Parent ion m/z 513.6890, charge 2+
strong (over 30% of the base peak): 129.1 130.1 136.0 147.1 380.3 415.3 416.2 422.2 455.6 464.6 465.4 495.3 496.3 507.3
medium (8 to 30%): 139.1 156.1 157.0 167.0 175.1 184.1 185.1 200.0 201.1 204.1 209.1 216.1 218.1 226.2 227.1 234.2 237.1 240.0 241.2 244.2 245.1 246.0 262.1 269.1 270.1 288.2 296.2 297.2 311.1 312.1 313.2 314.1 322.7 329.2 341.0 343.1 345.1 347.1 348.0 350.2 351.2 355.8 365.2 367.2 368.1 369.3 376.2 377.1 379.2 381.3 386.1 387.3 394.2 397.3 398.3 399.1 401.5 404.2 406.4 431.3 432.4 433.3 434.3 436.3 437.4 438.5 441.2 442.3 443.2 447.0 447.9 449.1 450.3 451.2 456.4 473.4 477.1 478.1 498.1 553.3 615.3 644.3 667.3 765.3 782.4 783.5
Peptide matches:
  GS(+79.97)GTHMNDK, favoured
  GSGT(+79.97)HMNDK, outside chance
The doubt is over which residue is modified.
From protein: Basigin (Bsg, P18572) | Measured neutral mass: 1025.363 Da
Peak identities (best match): 147.1 = y(1), 262.1 = y(2), 376.2 = y(3), 507.3 = y(4), 644.3 = y(5), 765.3 = b(7), 129.1 = y(1)-H2O, 184.1 = b(3)-H3PO4, 365.2 = b(4)-H2O, 422.2 = b(5)-H3PO4, 553.3 = b(6)-H3PO4, 667.3 = b(7)-H3PO4, 782.4 = b(8)-H3PO4, 464.6 = precursor-H3PO4^2, 783.5 = b(8)-H3PO4 M+1

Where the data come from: Sampled organism(s): Mus musculus. Measured on Orbitrap Fusion Lumos. Fragment masses are of low resolution, good to about 0.5 m/z.